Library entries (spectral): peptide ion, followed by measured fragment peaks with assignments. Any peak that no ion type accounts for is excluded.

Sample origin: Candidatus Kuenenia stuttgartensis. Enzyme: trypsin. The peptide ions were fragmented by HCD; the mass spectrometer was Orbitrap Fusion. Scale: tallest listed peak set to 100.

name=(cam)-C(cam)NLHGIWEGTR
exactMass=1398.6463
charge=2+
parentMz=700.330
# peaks
moz=818.420 i=100 ion=y7+
moz=955.479 i=75 ion=y8+
moz=332.104 i=59 ion=b2+
moz=445.189 i=30 ion=b3+
moz=1068.564 i=28 ion=y9+
moz=648.314 i=26 ion=y5+
moz=478.243 i=19 ion=y8++
moz=333.190 i=15 ion=y3+
moz=582.248 i=13 ion=b4+
moz=691.822 i=12 ion=prec-NH3++
moz=761.398 i=11 ion=y6+
moz=639.270 i=11 ion=b5+
moz=175.120 i=10 ion=y1+
moz=752.355 i=10 ion=b6+
moz=190.066 i=10 ion=a1+
moz=554.253 i=10 ion=a4+
moz=691.329 i=9 ion=prec-H2O++
moz=1182.607 i=8 ion=y10+
moz=417.194 i=7 ion=a3+
moz=462.233 i=6 ion=y4+
moz=591.807 i=6 ion=y10++
moz=1067.479 i=5 ion=b8+
moz=724.358 i=4 ion=a6+
moz=534.785 i=4 ion=y9++
Certainty: 90%

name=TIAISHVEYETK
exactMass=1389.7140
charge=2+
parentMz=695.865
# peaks
moz=187.145 i=100 ion=a2+
moz=992.473 i=74 ion=y8+
moz=1176.595 i=65 ion=y10+
moz=286.178 i=55 ion=b3+
moz=215.140 i=53 ion=b2+
moz=588.802 i=41 ion=y10++
moz=248.162 i=30 ion=y2+
moz=905.441 i=27 ion=y7+
moz=1105.558 i=23 ion=y9+
moz=768.381 i=21 ion=y6+
moz=496.740 i=20 ion=y8++
moz=669.313 i=19 ion=y5+
moz=540.269 i=14 ion=y4+
moz=553.283 i=13 ion=y9++
moz=129.103 i=13 ion=y1-H2O+
moz=147.114 i=12 ion=y1+
moz=1143.574 i=11 ion=b10+
moz=453.226 i=9 ion=y7++
moz=722.424 i=8 ion=b7+
moz=157.134 i=8 ion=IA-CO internal
moz=851.467 i=8 ion=b8+
moz=623.355 i=6 ion=b6+
moz=130.087 i=6 ion=y1-NH3+
moz=974.463 i=6 ion=y8-H2O+
moz=1014.531 i=5 ion=b9+
moz=185.130 i=5 ion=IA internal
moz=645.344 i=5 ion=y11++
moz=225.099 i=5 ion=SH internal
moz=1158.585 i=5 ion=y10-H2O+
moz=136.076 i=5 ion=imm(Y)
moz=359.194 i=4 ion=y3-H2O+
moz=605.344 i=4 ion=b6-H2O+
moz=230.151 i=4 ion=y2-H2O+
moz=651.302 i=4 ion=y5-H2O+
moz=686.863 i=4 ion=prec-H2O++
moz=324.168 i=4 ion=SHV internal
moz=409.222 i=4 ion=AISH internal
moz=579.796 i=4 ion=y10-H2O++
moz=272.162 i=3 ion=AIS internal
moz=595.360 i=3 ion=a6+
moz=453.211 i=3 ion=SHVE internal
Certainty: 99%